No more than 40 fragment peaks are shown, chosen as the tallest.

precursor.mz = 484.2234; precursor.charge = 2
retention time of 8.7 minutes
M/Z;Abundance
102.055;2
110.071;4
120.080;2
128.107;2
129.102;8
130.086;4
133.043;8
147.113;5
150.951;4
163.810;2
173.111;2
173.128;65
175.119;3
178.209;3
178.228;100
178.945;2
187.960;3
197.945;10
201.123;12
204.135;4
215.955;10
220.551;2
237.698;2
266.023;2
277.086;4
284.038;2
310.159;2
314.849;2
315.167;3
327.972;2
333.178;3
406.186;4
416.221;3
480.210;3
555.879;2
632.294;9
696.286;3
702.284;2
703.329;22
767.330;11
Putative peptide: SIASEM[+15.9949]EGK
Estimated confidence: 99%
PTMs: oxidation on M6
Calculated mass: 966.4328 Da
Precursor error: -0.6 ppm
Backbone bonds with an ion: 6 of 8
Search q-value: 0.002
Neutral mass: 966.432 Da
Residues the ladder does not order: S1-I2, S4-E5
Fragment matches:
102.06 → imm. E
129.10 → y1-H2O
130.09 → y1-NH3
147.11 → y1
173.13 → a2
201.12 → b2
204.14 → y2
315.17 → y3-H2O
333.18 → y3
480.21 → y4
632.29 → y6-CH4SO
696.29 → y6
703.33 → y7-CH4SO
767.33 → y7

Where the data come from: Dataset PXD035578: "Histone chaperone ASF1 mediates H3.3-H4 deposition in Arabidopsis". organism=Arabidopsis thaliana. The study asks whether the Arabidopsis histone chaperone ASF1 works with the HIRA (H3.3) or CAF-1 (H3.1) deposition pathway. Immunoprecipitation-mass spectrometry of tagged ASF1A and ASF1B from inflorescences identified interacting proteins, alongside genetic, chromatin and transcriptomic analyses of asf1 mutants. Sample conditions: strain: Col-0; method: IP-MS, 140 min gradient, Orbitrap. enzyme=trypsin. The fragments were produced by HCD.